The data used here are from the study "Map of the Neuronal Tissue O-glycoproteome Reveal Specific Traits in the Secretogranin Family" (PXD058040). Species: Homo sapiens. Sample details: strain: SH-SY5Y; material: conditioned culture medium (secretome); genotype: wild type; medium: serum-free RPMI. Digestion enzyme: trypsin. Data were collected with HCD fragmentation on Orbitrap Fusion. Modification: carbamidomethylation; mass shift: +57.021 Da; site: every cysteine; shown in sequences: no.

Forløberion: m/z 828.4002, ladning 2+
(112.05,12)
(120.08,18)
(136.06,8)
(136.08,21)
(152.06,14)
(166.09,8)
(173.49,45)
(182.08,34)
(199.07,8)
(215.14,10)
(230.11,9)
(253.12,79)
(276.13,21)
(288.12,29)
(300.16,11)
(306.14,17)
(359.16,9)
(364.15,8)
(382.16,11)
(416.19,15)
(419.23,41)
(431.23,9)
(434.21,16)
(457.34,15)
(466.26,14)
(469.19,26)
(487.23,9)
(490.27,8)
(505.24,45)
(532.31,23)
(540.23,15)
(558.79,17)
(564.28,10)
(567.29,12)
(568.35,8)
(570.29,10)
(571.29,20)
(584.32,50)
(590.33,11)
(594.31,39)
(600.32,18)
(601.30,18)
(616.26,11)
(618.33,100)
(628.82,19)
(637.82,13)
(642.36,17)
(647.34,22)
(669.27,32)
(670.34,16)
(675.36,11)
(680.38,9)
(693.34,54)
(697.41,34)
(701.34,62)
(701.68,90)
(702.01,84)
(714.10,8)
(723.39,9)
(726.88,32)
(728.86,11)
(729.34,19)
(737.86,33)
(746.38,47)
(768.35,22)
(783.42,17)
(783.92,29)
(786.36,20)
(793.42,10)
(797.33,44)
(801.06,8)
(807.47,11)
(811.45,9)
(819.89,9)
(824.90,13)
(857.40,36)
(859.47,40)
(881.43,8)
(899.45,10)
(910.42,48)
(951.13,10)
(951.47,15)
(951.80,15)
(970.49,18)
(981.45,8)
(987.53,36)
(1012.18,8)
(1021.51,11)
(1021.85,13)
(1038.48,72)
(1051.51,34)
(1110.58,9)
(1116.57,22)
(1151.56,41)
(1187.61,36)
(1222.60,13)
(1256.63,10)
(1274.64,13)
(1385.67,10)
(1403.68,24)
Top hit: FQSAAIGALQEASEAY (99%)
Modified residues: none
Molecular formula: C73H110N18O26
Monoisotopic mass: 1654.7839 Da
Mass error: +1.2 ppm
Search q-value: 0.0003
Measured neutral mass: 1654.786 Da
Termini: one end was not made by the enzyme
Order not fixed by the main ion series: F1-Q2, S3-A4
Ion assignments:
- 120.08: Imm-F
- 136.08: Imm-Y
- 182.08: y1
- 230.11: internal SAA
- 253.12: y2
- 276.13: b2
- 288.12: internal EAS
- 359.16: internal ASEA
- 364.15: y3-H2O
- 382.16: y3
- 416.19: b4-H2O
- 434.21: b4
- 469.19: y4
- 487.23: b5-H2O
- 505.24: b5
- 540.23: y5
- 590.33: a6
- 600.32: b6-H2O
- 601.30: b6-NH3
- 618.33: b6
- 669.27: y6
- 746.38: b8
- 797.33: y7
- 819.89: precursor-NH3++
- 859.47: b9
- 910.42: y8
- 981.45: y9
- 987.53: b10
- 1038.48: y10
- 1116.57: b11
- 1151.56: y11
- 1187.61: b12
- 1222.60: y12
- 1256.63: b13-H2O
- 1274.64: b13
- 1385.67: b14-H2O
- 1403.68: b14